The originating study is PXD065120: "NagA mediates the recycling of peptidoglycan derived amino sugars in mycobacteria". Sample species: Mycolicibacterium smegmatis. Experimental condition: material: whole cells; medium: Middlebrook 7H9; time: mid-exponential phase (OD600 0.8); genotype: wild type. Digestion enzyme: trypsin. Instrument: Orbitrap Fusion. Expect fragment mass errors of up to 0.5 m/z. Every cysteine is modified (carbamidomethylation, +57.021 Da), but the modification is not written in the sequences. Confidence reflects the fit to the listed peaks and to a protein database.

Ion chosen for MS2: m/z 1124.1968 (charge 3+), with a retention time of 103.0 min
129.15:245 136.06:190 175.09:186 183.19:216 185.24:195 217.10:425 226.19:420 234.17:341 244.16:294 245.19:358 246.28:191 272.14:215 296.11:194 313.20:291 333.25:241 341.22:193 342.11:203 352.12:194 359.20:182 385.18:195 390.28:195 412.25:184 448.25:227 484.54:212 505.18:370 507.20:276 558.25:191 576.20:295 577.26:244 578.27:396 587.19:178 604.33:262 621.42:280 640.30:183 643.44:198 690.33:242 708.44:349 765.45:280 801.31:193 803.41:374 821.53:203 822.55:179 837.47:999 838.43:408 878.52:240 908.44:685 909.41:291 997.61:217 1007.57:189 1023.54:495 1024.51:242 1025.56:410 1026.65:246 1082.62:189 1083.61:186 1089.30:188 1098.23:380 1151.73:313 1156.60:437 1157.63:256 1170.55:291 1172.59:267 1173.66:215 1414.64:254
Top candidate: IDGVVHSIGFMPQSGM[+15.9949]GINPFFDAPYEDVSK, probability 0.75 or IDGVVHSIGFM[+15.9949]PQSGMGINPFFDAPYEDVSK, probability 0.20
The peaks do not settle the modification site.
From protein: Enoyl-[acyl-carrier-protein] reductase [NADH] (inhA, P42829)
Protein positions: 88-118
Protein's organism: Mycolicibacterium smegmatis
Precursor neutral mass: 3369.569 Da
Annotated peaks under the best match: y1-H2O+ = 129.15; immonium Y = 136.06; y2-NH3+ = 217.10; y2+ = 234.17; y3+ = 333.25; b4+ = 385.18; y4+ = 448.25; y5+ = 577.26; b6+ = 621.42; b7-H2O+ = 690.33; b7+ = 708.44; b8-H2O+ = 803.41; b8+ or y14++ = 821.53; y7+ = 837.47; y7+ isotope = 838.43; b9+ = 878.52; y8+ = 908.44; y8+ isotope = 909.41; a10+ = 997.61; b10-H2O+ = 1007.57; y9+ = 1023.54; y9+ isotope = 1024.51; b10+ = 1025.56; b10+ isotope = 1026.65; b11+ = 1156.60; b11+ isotope = 1157.63; y10+ = 1170.55; y12+ = 1414.64